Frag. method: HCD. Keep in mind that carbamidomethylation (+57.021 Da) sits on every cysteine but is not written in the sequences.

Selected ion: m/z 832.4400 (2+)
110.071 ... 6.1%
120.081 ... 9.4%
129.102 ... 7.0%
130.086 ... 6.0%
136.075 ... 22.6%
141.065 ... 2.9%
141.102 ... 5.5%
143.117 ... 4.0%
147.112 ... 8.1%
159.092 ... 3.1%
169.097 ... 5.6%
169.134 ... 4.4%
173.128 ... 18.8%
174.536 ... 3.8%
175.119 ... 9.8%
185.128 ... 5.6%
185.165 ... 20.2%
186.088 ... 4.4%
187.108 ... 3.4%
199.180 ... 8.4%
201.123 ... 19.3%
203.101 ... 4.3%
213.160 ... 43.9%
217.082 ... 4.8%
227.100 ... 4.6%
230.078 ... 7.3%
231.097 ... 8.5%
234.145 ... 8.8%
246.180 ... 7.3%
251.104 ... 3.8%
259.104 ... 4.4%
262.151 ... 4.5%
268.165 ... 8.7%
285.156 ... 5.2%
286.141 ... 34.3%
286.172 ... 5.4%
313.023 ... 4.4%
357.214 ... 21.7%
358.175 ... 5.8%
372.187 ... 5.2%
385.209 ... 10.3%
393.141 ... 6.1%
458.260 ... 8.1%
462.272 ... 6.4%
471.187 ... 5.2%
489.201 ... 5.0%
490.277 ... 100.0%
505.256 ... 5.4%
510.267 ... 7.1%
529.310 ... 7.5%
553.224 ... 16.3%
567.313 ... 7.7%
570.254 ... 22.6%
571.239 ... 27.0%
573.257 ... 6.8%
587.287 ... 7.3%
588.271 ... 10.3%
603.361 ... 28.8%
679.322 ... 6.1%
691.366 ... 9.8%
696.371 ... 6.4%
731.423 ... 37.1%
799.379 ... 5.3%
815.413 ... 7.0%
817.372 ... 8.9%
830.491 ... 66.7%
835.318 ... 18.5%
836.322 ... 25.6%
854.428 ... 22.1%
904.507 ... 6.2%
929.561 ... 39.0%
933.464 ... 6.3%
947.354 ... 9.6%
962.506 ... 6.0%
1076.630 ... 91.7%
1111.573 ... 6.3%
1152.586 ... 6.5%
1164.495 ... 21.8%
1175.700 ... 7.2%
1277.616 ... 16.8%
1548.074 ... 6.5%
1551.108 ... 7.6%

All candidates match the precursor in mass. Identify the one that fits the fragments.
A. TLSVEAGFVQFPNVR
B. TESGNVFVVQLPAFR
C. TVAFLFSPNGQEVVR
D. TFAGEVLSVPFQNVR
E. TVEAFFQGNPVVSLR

B - TESGNVFVVQLPAFR.

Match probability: 99%
Explained peaks: y_4 = 490.277, y_9 = 1076.630, y_7 = 830.491, y_8 = 929.561, y_6 = 731.423, y_5 = 603.361, b_6-NH3 = 571.239, b_6-H2O = 570.254, b_6 = 588.271, y_1 = 175.119, immonium F = 120.081, b_8-NH3 = 817.372, b_2 = 231.097, y_10 = 1175.700, b_9 = 933.464, SGNV internal = 358.175, PA internal = 169.097, PA-CO internal = 141.102, b_5-H2O = 471.187, b_5 = 489.201, ES internal = 217.082, SGN internal = 259.104, a_2 = 203.101